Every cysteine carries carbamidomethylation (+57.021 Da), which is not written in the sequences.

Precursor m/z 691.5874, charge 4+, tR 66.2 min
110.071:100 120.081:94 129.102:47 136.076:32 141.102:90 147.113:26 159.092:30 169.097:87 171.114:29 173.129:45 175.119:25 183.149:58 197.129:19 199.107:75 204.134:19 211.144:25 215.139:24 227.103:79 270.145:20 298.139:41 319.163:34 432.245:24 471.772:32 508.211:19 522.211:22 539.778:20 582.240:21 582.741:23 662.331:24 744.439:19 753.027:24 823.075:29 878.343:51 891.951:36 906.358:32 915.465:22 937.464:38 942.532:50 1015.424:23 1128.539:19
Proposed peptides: unknown
Observed mass: 2762.320 Da

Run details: The material is from Homo sapiens. Sample conditions: material: hemodialysis membrane eluate; clinical group: end stage renal disease; treatment: hemodialysis; extract: chaotropic buffer elution; time: day 9; method: Orbitrap Exploris 480 with FAIMS. The digest was prepared with trypsin. Fragmentation type: HCD.